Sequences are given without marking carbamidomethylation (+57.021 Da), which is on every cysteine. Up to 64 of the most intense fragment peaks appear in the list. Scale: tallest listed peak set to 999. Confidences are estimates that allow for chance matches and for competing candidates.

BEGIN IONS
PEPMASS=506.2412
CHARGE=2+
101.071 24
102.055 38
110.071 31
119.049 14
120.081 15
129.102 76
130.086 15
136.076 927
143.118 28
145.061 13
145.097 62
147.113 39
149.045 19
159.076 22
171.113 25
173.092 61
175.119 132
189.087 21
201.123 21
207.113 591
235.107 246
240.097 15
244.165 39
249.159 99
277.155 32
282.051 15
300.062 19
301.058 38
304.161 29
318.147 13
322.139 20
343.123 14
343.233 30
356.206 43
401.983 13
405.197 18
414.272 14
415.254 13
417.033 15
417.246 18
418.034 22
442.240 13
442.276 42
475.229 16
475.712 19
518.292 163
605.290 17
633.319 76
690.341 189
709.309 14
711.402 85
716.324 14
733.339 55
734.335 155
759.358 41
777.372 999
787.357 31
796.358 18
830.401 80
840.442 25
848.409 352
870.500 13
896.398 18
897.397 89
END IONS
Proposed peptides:
1. YASGDTIER (99%)
Modifications: none | Explained intensity: 72% | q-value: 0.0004
Peak assignments:
175.12,y1
304.16,y2
417.25,y3
518.29,y4
633.32,y5
690.34,y6
777.37,y7
848.41,y8
235.11,b2
322.14,b3
759.36,y7-H2O
830.40,y8-H2O
207.11,a2
145.06,int SG
159.08,int AS
102.06,Imm-E
136.08,Imm-Y

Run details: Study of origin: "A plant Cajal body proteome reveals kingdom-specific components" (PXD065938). Taxonomy: Nicotiana benthamiana. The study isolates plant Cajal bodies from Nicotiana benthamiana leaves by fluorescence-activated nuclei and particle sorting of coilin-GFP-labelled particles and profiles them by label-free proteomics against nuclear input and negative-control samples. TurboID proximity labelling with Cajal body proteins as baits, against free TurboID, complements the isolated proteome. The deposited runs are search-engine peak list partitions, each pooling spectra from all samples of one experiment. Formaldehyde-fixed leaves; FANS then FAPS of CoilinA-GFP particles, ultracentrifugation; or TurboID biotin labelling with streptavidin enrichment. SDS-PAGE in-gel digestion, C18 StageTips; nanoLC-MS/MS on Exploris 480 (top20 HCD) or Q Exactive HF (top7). Digestion was done with trypsin. The peak lists were processed by MaxQuant, which moves fragments of known charge to their 1+ m/z.